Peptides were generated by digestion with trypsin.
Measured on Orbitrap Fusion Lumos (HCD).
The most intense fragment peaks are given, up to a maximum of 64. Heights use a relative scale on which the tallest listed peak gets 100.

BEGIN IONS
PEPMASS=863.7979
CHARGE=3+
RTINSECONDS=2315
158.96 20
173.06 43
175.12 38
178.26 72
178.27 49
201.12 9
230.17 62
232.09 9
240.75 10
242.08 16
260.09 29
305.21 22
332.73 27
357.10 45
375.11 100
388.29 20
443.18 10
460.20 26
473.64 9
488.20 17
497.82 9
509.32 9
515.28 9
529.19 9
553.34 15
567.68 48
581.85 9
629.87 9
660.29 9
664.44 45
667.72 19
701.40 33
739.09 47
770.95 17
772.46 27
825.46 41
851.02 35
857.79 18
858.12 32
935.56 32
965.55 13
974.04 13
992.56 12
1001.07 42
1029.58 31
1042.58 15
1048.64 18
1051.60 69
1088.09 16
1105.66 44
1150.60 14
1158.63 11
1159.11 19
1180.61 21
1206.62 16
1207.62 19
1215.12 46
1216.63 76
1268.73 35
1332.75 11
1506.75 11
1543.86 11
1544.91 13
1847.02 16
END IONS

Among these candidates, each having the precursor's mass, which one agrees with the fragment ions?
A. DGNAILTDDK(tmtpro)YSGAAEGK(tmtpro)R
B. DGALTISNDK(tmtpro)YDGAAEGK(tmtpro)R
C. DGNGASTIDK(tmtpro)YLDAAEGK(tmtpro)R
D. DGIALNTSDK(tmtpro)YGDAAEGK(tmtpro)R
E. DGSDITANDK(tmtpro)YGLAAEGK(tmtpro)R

E; DGSDITANDK(tmtpro)YGLAAEGK(tmtpro)R. Tally of matched b and y ions: 6 for A, 6 for B, 5 for C, 5 for D and 17 for E.

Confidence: very strong, 99%
Peak annotations:
375.11,b4
1051.60,y14 2+
664.44,y3
357.10,b4-H2O
1105.66,y8
173.06,b2
1001.07,y13 2+
825.46,y18 3+
175.12,y1
1268.73,y9
851.02,y10 2+
935.56,y6
858.12,precursor-NH3 3+
260.09,b3
332.73,y3 2+
460.20,a5
305.21,cleaved tag
1048.64,y7
857.79,precursor-H2O 3+
488.20,b5
242.08,b3-H2O
1042.58,y14-H2O 2+
553.34,y8 2+
965.55,y12 2+
992.56,y13-NH3 2+
660.29,b7
232.09,a3